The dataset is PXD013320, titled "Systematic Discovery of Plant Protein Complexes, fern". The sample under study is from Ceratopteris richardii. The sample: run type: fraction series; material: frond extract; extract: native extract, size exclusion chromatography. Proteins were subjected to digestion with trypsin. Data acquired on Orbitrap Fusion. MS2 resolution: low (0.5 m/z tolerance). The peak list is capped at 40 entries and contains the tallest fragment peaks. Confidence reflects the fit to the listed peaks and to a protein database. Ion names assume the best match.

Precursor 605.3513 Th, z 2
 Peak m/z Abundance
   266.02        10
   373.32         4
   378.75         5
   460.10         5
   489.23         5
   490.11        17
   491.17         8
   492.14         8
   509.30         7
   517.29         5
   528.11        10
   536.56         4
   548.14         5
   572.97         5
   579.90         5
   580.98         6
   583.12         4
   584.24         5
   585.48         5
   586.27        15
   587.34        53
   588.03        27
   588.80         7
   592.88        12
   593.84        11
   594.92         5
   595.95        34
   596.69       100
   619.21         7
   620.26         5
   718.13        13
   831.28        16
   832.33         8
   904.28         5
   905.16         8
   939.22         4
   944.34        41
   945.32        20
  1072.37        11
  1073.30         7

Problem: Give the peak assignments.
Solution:
548.14 → y6
619.21 → y7
718.13 → y8
831.28 → y9
944.34 → y10
1072.37 → y11
536.56 → y11 2+
266.02 → b2
492.14 → b4
572.97 → b5-H2O
595.95 → parent-H2O 2+
832.33 → y9 M+1
945.32 → y10 M+1
1073.30 → y11 M+1

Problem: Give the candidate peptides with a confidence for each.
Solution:
1) HQLIVATVSGGK (high, 99%)

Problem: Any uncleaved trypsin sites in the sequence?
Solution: There are none.

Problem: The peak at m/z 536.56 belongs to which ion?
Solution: m/z 536.56 corresponds to y11 2+, i.e. the last 11 residues (QLIVATVSGGK), charge 2+.

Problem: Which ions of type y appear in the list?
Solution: y6, y7, y8, y9, y10 and y11.